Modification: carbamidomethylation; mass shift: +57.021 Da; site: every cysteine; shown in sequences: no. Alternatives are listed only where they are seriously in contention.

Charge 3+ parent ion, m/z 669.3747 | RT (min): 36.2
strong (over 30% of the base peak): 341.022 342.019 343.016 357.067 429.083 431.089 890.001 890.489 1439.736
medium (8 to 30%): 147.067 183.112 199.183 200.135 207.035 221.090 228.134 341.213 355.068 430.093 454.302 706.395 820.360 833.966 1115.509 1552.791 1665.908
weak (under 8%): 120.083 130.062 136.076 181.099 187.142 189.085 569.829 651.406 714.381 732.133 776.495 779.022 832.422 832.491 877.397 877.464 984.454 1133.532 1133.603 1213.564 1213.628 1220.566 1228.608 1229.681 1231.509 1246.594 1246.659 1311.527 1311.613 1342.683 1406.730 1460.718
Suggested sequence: NLLLLGEDRYLSSLMLR (prob. 90%)
PTMs: none | Monoisotopic mass: 2005.1030 Da | Share of listed intensity explained: 22% | Backbone bonds with an ion: 6 of 16 | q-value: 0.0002 | Stretches of unproven order: N1-L2, G6-D8, R9-L11, S12-R17
Matched peaks: 136.08 is imm(Y), 228.13 is b2, 341.21 is b3, 454.30 is b4, 569.83 is y9²⁺, 706.40 is y6, 890.00 is y15²⁺, 1439.74 is y12, 1552.79 is y13, 1665.91 is y14

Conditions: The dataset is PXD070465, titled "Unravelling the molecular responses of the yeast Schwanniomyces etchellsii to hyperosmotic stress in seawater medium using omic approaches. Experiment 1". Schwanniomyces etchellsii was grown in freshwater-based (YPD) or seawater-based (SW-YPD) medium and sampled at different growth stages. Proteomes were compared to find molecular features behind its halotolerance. Conditions of this sample: organism: Schwanniomyces etchellsii; strain: CECT 11406; material: yeast cells. Enzymatic digestion was performed using trypsin. Instrument for these spectra: TripleTOF 6600+.